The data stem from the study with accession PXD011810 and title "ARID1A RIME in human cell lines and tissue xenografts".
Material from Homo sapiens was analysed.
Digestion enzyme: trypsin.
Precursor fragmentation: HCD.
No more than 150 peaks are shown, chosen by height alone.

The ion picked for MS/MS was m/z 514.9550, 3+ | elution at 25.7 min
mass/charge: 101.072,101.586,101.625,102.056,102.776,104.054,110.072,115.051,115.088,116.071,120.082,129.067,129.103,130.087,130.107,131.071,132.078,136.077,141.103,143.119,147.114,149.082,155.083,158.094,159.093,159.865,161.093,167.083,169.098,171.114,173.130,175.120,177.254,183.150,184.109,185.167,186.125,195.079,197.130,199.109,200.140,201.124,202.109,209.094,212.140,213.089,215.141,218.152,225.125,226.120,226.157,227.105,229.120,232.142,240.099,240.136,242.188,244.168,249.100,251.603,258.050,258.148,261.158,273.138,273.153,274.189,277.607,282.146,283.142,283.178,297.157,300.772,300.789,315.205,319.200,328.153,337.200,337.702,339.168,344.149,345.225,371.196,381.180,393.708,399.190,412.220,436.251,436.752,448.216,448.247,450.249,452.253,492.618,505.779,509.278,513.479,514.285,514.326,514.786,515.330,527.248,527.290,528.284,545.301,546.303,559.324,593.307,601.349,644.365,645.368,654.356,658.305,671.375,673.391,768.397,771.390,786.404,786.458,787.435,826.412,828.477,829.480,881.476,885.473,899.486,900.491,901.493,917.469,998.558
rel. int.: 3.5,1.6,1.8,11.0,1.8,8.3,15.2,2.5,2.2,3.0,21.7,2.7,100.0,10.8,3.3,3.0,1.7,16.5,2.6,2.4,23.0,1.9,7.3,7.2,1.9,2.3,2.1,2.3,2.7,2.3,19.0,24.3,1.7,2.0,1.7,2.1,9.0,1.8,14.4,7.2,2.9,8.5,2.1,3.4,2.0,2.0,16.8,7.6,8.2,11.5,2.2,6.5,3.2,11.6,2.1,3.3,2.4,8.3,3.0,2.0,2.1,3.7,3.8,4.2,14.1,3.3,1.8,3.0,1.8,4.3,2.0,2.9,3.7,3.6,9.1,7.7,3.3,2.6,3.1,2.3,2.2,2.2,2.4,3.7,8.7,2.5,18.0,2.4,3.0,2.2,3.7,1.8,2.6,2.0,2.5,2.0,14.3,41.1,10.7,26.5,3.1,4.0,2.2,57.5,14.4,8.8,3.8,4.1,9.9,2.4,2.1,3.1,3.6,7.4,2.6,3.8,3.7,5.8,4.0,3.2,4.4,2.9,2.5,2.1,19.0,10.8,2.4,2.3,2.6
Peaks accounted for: y1 +K at 147.114, y2 +A at 218.152, y3 +T at 319.200, y4 +E at 448.247, y5 +P at 545.301, y5++ at 273.153, y6 +V at 644.365, b2 +KG at 186.125, b6 at 671.375, b7 +D at 786.404, b7++ at 393.708, b8 +L at 899.486, b8++ at 450.249, b9 +V at 998.558, y1-H2O at 129.103, y1-NH3 at 130.087, y2-H2O at 200.140, y2-NH3 at 201.124, y5-H2O at 527.290, b2-NH3 at 169.098, b6-NH3 at 654.356, b7-H2O at 768.397, b8-H2O at 881.476, precursor-NH3+++ at 509.278, internal-PET at 328.153, internal-LDD at 344.149, internal-PETA at 399.190, imm(E) at 102.056, y1-H2O isotope at 130.107, y5 isotope at 546.303, y6 isotope at 645.368, b8 isotope at 900.491, b8 2nd isotope at 901.493
Suggested sequence: KGKELDDLVPETAK, near certain
PTMs: none | Elemental formula: C67H115N17O24 | Theoretical neutral mass: 1541.8301 Da | Share of listed intensity explained: 41% | Source protein: Isoform 2 of SWI/SNF complex subunit SMARCC2 (SMARCC2, Q8TAQ2-2) | Position in protein: 563-576 | Precursor neutral mass: 1541.843 Da | Stretches of unproven order: K1-G2, K3-D6